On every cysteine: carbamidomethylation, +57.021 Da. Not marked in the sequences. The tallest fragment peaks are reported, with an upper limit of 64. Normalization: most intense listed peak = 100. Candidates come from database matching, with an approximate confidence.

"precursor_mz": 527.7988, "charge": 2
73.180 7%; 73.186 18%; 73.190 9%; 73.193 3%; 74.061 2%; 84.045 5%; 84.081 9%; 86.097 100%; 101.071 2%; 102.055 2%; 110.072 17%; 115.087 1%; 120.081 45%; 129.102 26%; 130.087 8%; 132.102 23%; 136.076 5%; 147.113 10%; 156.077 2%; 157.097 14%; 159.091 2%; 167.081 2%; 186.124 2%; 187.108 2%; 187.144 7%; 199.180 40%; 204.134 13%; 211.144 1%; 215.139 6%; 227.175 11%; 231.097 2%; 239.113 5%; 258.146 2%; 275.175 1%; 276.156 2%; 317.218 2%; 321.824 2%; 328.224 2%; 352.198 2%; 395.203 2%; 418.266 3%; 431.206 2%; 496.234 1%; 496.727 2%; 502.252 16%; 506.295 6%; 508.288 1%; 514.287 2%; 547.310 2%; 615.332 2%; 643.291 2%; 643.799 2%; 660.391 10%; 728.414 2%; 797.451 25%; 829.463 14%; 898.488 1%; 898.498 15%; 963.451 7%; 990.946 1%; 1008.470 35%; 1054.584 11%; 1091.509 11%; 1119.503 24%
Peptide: (+43.01)-LTHLETLGK
Estimated probability: 85%
Also possible: none of these, probability 15%
Monoisotopic mass: 1053.5819 Da
Bonds covered: 8 of 8
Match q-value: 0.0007
Protein: Endophilin-B1 (NEMVEDRAFT_v1g169360, A7SDK8)
Residues: 91-99
Taxon: Nematostella vectensis
Neutral mass: 1053.583 Da
Residues whose order the peaks leave open: none
Marked peaks: y1 = 147.113, y2 = 204.134, y3 = 317.218, y4 = 418.266, y5 = 547.310, y6 = 660.391, y7 = 797.451, y8 = 898.498, b1 = 157.097, b2 = 258.146, b3 = 395.203, b4 = 508.288, y1-NH3 = 130.087, y2-H2O = 186.124, y2-NH3 = 187.108, a1 = 129.102, parent = 1054.584, int. TL-CO = 187.144, int. TL = 215.139, int. ET = 231.097, int. TH = 239.113, int. THL = 352.198, immonium T = 74.061, immonium E-H2O = 84.045, immonium K-NH3 = 84.081, immonium L/I = 86.097, immonium E = 102.055, immonium H = 110.072

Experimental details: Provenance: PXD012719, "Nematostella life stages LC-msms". The sample originates from Nematostella vectensis. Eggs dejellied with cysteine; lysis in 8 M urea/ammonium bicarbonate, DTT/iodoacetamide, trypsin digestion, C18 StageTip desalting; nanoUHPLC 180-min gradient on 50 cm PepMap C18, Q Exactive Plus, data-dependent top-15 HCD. Proteolysis was carried out with trypsin. Fragment peaks have been charge-reduced to 1+ wherever their charge could be determined.